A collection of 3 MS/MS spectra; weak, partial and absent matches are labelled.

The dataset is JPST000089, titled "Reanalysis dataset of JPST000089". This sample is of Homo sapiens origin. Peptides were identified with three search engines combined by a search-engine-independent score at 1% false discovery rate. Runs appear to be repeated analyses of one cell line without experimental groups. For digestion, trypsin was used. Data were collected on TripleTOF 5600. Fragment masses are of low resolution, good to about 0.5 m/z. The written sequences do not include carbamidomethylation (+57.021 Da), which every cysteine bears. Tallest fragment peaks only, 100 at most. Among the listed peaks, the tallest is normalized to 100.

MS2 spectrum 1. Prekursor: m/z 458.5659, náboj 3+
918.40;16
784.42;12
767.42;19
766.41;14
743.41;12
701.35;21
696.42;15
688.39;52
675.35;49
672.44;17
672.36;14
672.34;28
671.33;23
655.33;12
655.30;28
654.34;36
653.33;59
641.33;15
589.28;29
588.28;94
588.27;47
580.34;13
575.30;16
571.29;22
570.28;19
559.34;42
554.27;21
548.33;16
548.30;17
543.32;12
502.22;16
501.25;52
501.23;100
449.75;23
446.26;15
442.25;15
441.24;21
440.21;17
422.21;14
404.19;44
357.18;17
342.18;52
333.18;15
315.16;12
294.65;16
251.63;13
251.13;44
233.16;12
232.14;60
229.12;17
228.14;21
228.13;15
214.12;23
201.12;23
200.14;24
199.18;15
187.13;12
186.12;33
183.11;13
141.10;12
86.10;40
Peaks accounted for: 232.14 [y2 +GR] | 442.25 [y4 +LP] | 501.23 [b8] | 251.13 [b8²⁺] | 588.28 [b9 +S] | 294.65 [b9²⁺] | 214.12 [y2-H2O] | 570.28 [b9-H2O] | 671.33 [b10-H2O] | 86.10 [immonium L/I] | 589.28 [b9 M+1]
Proposed sequence: GGGGTGGGSTGSVLPGR - weak

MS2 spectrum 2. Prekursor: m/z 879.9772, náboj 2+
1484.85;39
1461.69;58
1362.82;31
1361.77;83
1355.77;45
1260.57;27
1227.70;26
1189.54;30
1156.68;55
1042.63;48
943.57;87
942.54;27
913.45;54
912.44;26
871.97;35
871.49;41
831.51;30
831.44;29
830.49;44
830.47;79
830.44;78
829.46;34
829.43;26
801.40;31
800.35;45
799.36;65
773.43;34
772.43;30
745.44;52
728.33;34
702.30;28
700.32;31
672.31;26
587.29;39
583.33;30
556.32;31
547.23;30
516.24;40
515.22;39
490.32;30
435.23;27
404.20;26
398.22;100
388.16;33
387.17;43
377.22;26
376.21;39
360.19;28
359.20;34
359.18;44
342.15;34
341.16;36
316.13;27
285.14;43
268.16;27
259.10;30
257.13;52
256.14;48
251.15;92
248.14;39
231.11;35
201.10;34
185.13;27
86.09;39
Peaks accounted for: 376.21 [y3 +QTK] | 772.43 [y6 +PWI] | 829.46 [y7 +G] | 942.54 [y8 +I] | 404.20 [b4] | 259.10 [b2-NH3] | 316.13 [b3-NH3] | 387.17 [b4-NH3] | 515.22 [b5-NH3] | 700.32 [b7-NH3] | 912.44 [b9-NH3] | 248.14 [y2 or a2] | 86.09 [immonium L/I]
Proposed sequence: QFGAQANVIGPWIQTK isolated at M+1 - strong
Modifications: none
Stretches of unproven order: Q1-A4, Q5-V8, P11-I13, Q14-K16

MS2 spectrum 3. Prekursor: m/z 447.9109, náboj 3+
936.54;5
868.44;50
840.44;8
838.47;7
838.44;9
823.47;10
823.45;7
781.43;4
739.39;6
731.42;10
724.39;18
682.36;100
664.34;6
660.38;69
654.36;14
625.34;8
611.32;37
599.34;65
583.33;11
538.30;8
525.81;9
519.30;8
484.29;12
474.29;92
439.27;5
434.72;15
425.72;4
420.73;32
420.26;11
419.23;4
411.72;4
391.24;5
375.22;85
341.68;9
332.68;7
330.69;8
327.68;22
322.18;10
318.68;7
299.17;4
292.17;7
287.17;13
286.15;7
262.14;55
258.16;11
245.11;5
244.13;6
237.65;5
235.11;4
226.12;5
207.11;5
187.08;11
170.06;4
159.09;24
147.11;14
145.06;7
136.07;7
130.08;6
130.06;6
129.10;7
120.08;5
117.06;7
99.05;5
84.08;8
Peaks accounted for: 147.11 [y1 +K] | 187.08 [y3²⁺ +LI] | 474.29 [y4 +T] | 237.65 [y4²⁺] | 660.38 [y6 +VS] | 330.69 [y6²⁺] | 682.36 [b6] | 341.68 [b6²⁺] | 781.43 [b7 +V] | 391.24 [b7²⁺] | 868.44 [b8 +S] | 434.72 [b8²⁺] | 129.10 [y1-H2O] | 419.23 [b4-NH3] | 664.34 [b6-H2O] | 136.07 [immonium Y]
Proposed sequence: KGSYDMVSTLIK - weak